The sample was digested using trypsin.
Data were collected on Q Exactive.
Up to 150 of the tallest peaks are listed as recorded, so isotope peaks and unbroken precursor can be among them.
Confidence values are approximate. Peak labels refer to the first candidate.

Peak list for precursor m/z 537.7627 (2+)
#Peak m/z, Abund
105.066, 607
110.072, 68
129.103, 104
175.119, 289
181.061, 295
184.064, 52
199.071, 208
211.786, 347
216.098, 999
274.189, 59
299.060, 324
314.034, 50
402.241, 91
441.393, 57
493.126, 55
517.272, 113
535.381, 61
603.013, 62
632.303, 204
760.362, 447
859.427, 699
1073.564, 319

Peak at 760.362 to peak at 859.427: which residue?
The gap comes to 99.065. The residue that fits is valine (V), residue mass 99.068.

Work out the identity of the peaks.
mz,ion
175.119,y1
199.071,b2-NH3
216.098,b2
274.189,y2
402.241,y3
517.272,y4
632.303,y5
760.362,y6
859.427,y7

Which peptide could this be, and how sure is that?
  SQVQDDQVR, almost certain

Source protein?
Nucleotide-binding protein BSU11020 (yitK, O06746), residues 124 to 132.

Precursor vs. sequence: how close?
A theoretical m/z of 537.7624 puts the error at +0.6 ppm.

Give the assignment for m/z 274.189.
Identity of m/z 274.189: y2 - the last 2 residues (VR), charge 1+.

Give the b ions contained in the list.
b2.